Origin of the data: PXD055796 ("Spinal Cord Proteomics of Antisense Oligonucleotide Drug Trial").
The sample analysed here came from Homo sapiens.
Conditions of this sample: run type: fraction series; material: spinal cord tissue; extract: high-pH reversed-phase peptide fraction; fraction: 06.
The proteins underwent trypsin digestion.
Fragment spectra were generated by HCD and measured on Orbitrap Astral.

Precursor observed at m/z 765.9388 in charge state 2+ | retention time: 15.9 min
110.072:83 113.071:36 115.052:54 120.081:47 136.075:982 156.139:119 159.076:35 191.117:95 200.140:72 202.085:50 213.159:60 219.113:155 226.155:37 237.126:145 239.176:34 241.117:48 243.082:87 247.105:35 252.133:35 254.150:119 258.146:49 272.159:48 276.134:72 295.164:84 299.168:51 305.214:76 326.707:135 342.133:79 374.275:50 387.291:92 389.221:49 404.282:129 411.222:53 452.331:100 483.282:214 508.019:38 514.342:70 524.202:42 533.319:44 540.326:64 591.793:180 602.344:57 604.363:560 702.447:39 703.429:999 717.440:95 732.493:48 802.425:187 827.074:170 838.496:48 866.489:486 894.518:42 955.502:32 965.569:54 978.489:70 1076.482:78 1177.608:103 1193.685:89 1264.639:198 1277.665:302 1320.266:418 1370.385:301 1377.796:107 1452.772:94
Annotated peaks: [(295.164, "y2"), (404.282, "b1"), (533.319, "b2"), (604.363, "b3"), (703.429, "b4"), (866.489, "b5"), (965.569, "b6"), (838.496, "a5"), (254.150, "int(LGT-H2O)"), (272.159, "int(LGT)"), (136.075, "immonium Y"), (305.214, "tag ion")]
Suggested sequence: (tmtpro)-VEAVYVLGTYL
P(correct): 0.99
Molecular formula: C67[13C]7H116N12[15N]2O20 | Explained intensity: 42% | Bonds covered: 7 of 10 | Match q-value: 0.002 | Source protein: Protein-arginine deiminase type-2 (PADI2, Q9Y2J8) | Taxon: Homo sapiens | Measured neutral mass: 1529.863 Da | Peptide ends: one end was not made by the enzyme